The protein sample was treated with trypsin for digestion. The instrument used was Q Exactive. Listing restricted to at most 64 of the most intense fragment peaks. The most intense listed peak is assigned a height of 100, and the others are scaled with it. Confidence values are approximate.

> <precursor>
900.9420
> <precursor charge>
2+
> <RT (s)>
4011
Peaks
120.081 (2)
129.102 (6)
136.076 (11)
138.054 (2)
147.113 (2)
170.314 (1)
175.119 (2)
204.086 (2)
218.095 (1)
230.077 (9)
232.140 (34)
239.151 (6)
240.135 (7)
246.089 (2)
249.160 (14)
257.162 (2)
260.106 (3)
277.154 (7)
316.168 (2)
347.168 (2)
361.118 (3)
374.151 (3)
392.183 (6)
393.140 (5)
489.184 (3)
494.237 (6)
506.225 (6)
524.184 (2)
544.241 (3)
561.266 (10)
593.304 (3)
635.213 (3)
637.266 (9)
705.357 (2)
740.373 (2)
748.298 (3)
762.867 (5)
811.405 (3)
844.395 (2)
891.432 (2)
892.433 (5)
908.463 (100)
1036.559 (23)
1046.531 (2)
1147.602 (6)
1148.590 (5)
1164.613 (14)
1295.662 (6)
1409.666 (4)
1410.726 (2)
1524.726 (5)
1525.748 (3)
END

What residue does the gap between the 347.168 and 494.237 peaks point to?
The distance between the peaks is 147.069, which fits the residue mass of phenylalanine (F), 147.068.

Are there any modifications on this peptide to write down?
Negative.

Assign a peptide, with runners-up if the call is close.
IYDNMQKPAFVFDGR (confident)

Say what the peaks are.
175.119 is y1; 232.140 is y2; 347.168 is y3; 494.237 is y4; 593.304 is y5; 740.373 is y6; 811.405 is y7; 908.463 is y8; 1036.559 is y9; 1164.613 is y10; 1295.662 is y11; 705.357 is y12 2+; 1524.726 is y13; 762.867 is y13 2+; 844.395 is y14 2+; 277.154 is b2; 392.183 is b3; 506.225 is b4; 637.266 is b5; 891.432 is y8-NH3; 748.298 is b6-NH3; 249.160 is a2; 892.433 is prec-NH3 2+; 218.095 is NM-CO internal; 230.077 is DN internal; 246.089 is NM internal; 257.162 is QK internal; 260.106 is MQ internal; 316.168 is PAF internal; 361.118 is DNM internal; 374.151 is NMQ internal; 393.140 is YDN internal; 524.184 is YDNM internal; 120.081 is immonium F; 136.076 is immonium Y

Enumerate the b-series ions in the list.
b2, b3, b4 and b5.